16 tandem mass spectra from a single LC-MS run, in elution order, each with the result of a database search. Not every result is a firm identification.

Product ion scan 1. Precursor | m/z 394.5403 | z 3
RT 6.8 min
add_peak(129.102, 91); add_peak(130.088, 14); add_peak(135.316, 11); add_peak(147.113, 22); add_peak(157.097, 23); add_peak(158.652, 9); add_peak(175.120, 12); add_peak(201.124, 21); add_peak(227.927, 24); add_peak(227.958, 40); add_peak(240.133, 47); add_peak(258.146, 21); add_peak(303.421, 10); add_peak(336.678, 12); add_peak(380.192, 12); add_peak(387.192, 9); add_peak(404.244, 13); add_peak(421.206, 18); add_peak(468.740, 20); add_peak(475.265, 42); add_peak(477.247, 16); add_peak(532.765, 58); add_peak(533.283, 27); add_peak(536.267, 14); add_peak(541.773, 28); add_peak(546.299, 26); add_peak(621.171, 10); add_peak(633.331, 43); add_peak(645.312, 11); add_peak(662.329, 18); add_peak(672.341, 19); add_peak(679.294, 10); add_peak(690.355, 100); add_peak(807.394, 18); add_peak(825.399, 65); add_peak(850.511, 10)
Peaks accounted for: y1 (147.113), y3 (404.244), y4 (533.283), y5 (662.329), y6 (825.399), y7 2+ (477.247), y8 2+ (541.773), y1-H2O (129.102), y1-NH3 (130.088), y2-H2O (258.146), y5-NH3 (645.312), y6-H2O (807.394), y7-NH3 2+ (468.740), y8-H2O 2+ (532.765), a2 (201.124), internal EKY (421.206)
Best candidate: VEKYEEKEK [almost certain]

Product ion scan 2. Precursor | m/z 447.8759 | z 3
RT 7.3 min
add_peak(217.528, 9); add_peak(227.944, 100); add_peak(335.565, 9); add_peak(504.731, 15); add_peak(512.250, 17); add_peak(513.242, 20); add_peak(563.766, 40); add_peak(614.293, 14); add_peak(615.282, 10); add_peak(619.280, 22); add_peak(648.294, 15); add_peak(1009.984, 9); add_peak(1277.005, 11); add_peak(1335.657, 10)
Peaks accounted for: y4 (512.250), y8 2+ (513.242), y9 2+ (563.766), y10 2+ (614.293), y8-NH3 2+ (504.731)
Best candidate: NTTQNRDYSSR [highly likely]

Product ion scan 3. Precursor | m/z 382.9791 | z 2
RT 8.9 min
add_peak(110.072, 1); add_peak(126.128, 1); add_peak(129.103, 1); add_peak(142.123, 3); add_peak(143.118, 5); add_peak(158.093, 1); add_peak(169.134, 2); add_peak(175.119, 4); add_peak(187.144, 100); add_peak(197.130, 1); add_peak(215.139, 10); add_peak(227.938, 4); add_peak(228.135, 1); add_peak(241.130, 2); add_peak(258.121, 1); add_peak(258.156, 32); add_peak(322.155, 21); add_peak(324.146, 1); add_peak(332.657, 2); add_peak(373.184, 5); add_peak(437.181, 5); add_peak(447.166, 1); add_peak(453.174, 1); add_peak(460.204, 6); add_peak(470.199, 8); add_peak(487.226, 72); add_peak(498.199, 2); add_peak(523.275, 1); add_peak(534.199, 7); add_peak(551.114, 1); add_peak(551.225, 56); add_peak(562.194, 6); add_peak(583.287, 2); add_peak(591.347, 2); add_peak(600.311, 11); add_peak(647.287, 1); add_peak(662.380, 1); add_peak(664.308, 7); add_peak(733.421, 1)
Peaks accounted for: none
Best candidate: none found

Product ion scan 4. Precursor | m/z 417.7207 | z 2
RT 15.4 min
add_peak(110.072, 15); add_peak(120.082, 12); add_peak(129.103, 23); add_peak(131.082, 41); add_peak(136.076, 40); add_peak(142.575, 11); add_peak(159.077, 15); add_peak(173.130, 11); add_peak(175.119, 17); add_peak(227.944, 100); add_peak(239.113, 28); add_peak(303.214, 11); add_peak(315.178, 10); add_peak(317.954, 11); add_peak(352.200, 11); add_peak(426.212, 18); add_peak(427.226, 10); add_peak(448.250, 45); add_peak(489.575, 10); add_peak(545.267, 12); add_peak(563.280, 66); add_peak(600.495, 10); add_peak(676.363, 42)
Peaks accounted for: y1 (175.119), y4 (448.250), y5 (563.280), y6 (676.363), b2 (159.077), y5-H2O (545.267), a2 (131.082)
Best candidate: SALDTATR [highly likely]

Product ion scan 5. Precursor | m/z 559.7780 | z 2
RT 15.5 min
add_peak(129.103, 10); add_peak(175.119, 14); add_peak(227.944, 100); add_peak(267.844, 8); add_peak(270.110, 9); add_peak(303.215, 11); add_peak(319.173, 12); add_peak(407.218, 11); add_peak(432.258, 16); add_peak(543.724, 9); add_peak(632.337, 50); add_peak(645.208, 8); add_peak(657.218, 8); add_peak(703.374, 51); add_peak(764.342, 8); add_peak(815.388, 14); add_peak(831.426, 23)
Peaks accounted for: y1 (175.119), y3 (319.173), y4 (432.258), y6 (632.337), y7 (703.374), y8 (831.426), y8-H2O 2+ (407.218), b3-H2O (270.110)
Best candidate: ASEQAAEIGSR [almost certain]

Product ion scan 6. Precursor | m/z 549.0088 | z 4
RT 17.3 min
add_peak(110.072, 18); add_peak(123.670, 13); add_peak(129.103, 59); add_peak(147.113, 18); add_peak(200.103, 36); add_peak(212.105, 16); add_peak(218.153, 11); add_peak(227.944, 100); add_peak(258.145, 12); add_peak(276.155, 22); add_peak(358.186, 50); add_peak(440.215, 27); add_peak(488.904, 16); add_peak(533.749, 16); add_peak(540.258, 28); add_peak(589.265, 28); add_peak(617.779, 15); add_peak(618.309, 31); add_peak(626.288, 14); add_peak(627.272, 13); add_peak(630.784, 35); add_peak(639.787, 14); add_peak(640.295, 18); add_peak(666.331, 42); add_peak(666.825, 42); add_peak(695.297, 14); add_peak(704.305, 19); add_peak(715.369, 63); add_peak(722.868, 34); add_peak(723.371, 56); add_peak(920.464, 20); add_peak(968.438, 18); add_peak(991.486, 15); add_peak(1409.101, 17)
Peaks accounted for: y1 (147.113), y2 (276.155), y5 (618.309), y6 (715.369), y6 2+ (358.186), b11 2+ (589.265), b12 2+ (639.787), b13 2+ (704.305), y1-H2O (129.103), y2-H2O (258.145), b12-H2O 2+ (630.784), b13-H2O 2+ (695.297), internal PNID (440.215), immonium H (110.072)
Best candidate: VTHETSAHEGQTEAPNIDEK [highly likely]

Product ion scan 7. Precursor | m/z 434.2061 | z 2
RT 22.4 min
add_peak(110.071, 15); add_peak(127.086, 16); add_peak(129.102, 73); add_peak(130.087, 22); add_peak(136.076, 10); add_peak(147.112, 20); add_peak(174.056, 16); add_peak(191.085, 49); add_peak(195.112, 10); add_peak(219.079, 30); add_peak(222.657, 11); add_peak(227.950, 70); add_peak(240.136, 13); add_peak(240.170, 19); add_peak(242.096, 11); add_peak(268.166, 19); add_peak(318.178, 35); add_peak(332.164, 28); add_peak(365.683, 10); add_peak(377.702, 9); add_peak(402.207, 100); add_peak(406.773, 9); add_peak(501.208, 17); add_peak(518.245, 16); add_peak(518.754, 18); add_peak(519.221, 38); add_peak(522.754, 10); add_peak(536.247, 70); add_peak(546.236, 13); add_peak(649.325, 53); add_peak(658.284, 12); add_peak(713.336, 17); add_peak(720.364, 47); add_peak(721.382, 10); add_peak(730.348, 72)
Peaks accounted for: y1 (147.112), y4 (536.247), y5 (649.325), y6 (720.364), b2 (219.079), b3 (332.164), y1-H2O (129.102), y1-NH3 (130.087), y4-H2O (518.245), y4-NH3 (519.221), b3-CH4SO (268.166), a2 (191.085), p-CH4SO 2+ (402.207)
Best candidate: M(+15.99)ALQC(+57.02)TK [more likely than not]

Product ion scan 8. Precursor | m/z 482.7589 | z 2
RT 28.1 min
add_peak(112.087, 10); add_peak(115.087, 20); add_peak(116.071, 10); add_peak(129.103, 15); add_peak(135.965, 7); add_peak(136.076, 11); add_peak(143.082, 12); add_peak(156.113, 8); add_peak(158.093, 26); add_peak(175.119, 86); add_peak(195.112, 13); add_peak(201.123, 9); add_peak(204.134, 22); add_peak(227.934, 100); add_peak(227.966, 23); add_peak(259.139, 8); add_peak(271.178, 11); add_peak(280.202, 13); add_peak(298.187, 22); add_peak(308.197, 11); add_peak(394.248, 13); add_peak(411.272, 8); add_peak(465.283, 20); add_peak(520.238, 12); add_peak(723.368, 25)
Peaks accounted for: none
Best candidate: none found

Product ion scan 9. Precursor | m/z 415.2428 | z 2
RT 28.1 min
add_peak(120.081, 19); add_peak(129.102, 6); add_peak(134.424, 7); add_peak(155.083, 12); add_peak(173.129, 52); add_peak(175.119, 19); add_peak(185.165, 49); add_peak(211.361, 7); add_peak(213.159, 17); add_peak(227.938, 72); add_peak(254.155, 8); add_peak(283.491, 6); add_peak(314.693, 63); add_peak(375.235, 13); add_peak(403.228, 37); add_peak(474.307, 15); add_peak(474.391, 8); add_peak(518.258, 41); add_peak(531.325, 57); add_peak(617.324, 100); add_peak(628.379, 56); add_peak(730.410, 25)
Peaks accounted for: y1 (175.119), y3 (403.228), y4 (518.258), y5 (617.324), y6 (730.410), b2 (213.159), a2 (185.165)
Best candidate: VLVDVER [highly likely]

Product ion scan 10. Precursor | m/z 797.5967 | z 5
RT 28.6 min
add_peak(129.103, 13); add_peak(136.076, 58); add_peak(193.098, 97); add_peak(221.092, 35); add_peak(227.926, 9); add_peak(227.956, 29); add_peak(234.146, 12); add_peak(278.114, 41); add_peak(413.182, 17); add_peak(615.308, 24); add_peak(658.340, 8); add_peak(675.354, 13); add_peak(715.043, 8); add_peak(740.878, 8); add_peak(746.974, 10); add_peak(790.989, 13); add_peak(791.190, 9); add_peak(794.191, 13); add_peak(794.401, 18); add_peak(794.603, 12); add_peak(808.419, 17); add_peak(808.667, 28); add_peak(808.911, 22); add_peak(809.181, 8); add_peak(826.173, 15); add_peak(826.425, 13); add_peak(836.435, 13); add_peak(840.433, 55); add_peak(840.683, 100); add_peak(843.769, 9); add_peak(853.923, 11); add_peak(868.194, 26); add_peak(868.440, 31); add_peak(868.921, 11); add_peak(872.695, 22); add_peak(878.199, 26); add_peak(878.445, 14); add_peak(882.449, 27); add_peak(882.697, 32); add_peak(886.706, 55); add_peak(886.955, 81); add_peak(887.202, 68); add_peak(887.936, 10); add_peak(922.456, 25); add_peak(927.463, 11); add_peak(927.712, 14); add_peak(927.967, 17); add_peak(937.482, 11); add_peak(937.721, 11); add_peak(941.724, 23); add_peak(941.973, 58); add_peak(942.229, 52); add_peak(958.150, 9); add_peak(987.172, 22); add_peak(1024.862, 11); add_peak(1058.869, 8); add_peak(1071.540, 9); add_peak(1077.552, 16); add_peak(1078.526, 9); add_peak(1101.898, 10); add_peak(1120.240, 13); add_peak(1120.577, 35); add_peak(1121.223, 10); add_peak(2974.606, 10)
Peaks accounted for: y2 (234.146), y13 2+ (675.354), y16 2+ (853.923), y17 2+ (922.456), y17 3+ (615.308), y27 3+ (958.150), y28 3+ (987.172), y29 3+ (1024.862), y31 3+ (1077.552), y33 3+ (1120.240), b2 (221.092), b3 (278.114), y1-H2O (129.103), a2 (193.098), p-NH3 5+ (794.191), immonium Y (136.076), y33 3+ isotope (1120.577)
Best candidate: GYGYGQGAGTLSTDKGESLGIKHEEVPGHRPTTNPSASK [highly likely]

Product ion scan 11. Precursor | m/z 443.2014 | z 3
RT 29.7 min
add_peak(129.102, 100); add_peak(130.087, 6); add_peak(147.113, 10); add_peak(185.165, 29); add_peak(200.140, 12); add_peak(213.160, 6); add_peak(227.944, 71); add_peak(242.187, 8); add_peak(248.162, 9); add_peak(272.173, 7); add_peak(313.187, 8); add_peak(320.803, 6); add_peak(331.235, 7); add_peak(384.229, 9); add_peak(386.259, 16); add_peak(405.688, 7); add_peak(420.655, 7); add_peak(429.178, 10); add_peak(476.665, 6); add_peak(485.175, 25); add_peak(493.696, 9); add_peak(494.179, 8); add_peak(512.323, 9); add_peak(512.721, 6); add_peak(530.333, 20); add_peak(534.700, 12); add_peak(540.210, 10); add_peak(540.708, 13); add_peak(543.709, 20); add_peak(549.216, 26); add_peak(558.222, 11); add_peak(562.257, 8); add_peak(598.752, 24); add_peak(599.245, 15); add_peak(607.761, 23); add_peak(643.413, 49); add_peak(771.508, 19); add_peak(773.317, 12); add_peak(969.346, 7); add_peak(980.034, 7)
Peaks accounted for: none
Best candidate: no peptide assigned

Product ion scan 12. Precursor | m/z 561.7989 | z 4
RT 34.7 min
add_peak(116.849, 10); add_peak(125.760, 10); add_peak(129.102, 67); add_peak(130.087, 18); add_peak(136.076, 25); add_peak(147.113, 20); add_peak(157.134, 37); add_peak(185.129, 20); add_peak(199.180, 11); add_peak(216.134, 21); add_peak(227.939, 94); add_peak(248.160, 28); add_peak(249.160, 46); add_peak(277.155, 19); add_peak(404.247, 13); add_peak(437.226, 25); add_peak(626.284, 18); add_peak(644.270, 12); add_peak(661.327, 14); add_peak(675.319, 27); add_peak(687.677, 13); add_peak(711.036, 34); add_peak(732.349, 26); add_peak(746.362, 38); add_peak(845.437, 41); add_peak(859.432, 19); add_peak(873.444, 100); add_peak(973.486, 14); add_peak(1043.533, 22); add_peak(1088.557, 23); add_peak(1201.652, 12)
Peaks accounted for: y1 (147.113), y2 (248.160), y4 (404.247), y8 (873.444), y8 2+ (437.226), y10 (1088.557), y11 (1201.652), y20 3+ (711.036), b2 (185.129), b8 (859.432), b10 (1043.533), y1-H2O (129.102), y1-NH3 (130.087), a2 (157.134), internal SK (216.134), immonium Y (136.076)
Best candidate: IASGRPYNPSLSKPDAWGVTK [highly likely]

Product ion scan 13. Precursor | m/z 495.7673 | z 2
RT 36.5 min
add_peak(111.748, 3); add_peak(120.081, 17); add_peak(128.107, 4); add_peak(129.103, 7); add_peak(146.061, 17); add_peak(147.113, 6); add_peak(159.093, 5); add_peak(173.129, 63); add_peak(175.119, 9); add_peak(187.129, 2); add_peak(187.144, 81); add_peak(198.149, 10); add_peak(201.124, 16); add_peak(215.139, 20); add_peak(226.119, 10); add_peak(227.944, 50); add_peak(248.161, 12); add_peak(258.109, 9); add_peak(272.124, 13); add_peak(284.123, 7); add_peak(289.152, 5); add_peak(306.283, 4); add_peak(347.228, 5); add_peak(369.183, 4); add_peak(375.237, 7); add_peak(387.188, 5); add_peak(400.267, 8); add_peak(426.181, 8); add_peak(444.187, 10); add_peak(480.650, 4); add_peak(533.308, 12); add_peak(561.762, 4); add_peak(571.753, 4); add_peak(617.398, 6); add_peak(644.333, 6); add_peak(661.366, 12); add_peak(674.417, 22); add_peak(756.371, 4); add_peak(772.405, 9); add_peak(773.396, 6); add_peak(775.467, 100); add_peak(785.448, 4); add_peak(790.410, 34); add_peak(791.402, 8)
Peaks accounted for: y1 (147.113), y2 (248.161), y3 (347.228), y4 (533.308), y5 (661.366), y6 (790.410), b2 (201.124), y1-H2O (129.103), y6-H2O (772.405), a2 (173.129), internal EQW-H2O (426.181), internal EQW (444.187), immonium W (159.093)
Best candidate: SLEQWVTK [highly likely]

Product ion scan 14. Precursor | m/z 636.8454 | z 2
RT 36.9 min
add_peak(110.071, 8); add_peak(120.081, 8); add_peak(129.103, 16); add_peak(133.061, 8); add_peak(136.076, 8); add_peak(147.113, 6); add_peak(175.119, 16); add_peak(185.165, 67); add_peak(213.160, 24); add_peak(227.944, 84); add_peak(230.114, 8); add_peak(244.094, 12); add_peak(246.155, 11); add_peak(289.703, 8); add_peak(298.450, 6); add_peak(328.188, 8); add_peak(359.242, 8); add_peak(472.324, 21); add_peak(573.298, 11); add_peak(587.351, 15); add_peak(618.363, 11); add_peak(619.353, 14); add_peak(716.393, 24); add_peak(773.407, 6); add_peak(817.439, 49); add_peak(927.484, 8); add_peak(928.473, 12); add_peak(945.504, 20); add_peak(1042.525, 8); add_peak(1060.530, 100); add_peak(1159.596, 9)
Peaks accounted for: none
Best candidate: no confident match

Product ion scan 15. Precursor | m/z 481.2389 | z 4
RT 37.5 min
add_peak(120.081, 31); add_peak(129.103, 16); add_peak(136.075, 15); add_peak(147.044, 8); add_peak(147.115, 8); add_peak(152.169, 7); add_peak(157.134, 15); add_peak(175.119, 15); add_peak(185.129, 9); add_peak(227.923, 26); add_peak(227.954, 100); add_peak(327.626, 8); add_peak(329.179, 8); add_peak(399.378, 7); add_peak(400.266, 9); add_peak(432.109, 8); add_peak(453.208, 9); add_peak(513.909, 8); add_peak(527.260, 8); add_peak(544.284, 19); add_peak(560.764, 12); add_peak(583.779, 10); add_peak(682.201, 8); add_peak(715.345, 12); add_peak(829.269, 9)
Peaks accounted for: none
Best candidate: not identified

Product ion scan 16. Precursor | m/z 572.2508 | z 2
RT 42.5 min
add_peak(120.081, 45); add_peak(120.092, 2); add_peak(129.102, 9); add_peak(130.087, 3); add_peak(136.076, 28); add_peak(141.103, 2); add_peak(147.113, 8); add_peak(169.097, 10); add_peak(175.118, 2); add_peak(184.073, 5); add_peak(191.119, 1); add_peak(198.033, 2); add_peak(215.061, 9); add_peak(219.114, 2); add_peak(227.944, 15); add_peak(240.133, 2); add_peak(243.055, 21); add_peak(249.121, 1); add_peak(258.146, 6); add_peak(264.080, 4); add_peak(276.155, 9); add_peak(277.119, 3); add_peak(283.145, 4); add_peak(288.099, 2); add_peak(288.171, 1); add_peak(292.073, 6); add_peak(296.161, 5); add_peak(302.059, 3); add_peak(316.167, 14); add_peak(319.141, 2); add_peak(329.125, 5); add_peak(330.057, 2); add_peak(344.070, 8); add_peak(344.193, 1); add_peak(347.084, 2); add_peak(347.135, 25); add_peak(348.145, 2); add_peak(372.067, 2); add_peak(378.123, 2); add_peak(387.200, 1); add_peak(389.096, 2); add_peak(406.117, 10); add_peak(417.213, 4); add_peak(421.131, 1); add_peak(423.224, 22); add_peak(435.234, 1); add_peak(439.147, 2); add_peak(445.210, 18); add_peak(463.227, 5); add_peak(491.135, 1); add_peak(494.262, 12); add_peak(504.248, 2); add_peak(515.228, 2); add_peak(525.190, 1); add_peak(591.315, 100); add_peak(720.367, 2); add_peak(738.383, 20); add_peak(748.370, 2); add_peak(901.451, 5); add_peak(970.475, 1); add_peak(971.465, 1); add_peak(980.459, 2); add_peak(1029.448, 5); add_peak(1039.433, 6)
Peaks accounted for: none
Best candidate: no confident match

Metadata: The study's record names Mus musculus and Heterocephalus glaber. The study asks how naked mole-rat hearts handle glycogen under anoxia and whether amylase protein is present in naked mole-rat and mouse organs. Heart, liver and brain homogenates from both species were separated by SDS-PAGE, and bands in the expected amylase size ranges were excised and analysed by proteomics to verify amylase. Tissue homogenized in RIPA, SDS-PAGE, gel bands (22-65 kDa) excised, reduced, alkylated, trypsin digested, StageTip cleanup; nanoLC C18 on Orbitrap Exploris 480 with FAIMS (-40/-60 V), DDA top 12. Enzymatic digestion was performed using trypsin. Instrument: Orbitrap Exploris 480, HCD.